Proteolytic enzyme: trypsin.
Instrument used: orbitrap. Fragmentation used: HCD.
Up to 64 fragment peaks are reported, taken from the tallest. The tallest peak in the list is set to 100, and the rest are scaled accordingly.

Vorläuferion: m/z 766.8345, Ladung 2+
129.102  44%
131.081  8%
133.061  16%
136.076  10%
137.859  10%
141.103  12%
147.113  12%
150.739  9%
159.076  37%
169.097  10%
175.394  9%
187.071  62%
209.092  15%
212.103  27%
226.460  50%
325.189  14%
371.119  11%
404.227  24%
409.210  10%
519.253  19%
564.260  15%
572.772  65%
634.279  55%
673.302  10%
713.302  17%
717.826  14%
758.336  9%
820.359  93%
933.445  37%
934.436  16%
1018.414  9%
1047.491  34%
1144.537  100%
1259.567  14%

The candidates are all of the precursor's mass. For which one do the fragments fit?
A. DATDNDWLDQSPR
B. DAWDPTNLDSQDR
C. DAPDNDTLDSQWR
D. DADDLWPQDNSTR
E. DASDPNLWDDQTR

DASDPNLWDDQTR (E).

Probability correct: 0.99
Peaks accounted for: 1144.537: y9, 820.359: y6, 572.772: y9²⁺, 187.071: b2, 634.279: y5, 933.445: y7, 159.076: a2, 1047.491: y8, 212.103: int(PN), 404.227: y3, 519.253: y4, 713.302: b7, 564.260: y9-NH3²⁺, 1259.567: y10, 325.189: int(PNL), 371.119: b4-H2O